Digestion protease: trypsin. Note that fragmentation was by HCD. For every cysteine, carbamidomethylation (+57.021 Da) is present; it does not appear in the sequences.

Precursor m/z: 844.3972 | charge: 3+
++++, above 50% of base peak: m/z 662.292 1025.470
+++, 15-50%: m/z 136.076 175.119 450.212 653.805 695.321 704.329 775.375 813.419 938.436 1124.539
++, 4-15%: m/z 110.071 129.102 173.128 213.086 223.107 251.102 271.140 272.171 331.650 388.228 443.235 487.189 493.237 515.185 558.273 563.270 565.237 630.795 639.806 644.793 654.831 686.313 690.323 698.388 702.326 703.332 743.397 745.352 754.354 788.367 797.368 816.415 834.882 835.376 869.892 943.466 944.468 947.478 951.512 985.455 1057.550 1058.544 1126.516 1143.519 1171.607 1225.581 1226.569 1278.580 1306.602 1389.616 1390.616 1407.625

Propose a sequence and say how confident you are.
1. KANIRDN[Deamidated]GDGTYTVSYLPDMSGR (confidence 0.95)

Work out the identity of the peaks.
136.076 imm Y, 175.119 y1, 213.086 internal PD, 223.107 internal SY-CO, 251.102 internal SY, 331.650 y6²⁺, 450.212 y4, 493.237 b9²⁺, 563.270 b11-H2O²⁺, 565.237 y5, 644.793 b12-H2O²⁺, 653.805 b12²⁺, 662.292 y6, 686.313 y12-NH3²⁺, 695.321 b13-H2O²⁺, 698.388 b6, 704.329 b13²⁺, 745.352 y13²⁺, 775.375 y7, 788.367 b15-H2O²⁺, 797.368 b15²⁺, 813.419 b7, 938.436 y8, 1025.470 y9, 1124.539 y10, 1126.516 b11-NH3, 1225.581 y11, 1306.602 b12, 1390.616 b13-NH3

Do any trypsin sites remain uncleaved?
2 altogether: after K1 and R5.

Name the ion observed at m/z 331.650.
That peak, m/z 331.650, is y6²⁺: the last 6 residues (PDMSGR), charge 2+.

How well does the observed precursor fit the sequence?
By calculation the m/z is 844.3992, which means an error of -2.4 ppm.

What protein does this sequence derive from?
Filamin-C (FLNC, Q14315), residues 1587 to 1609.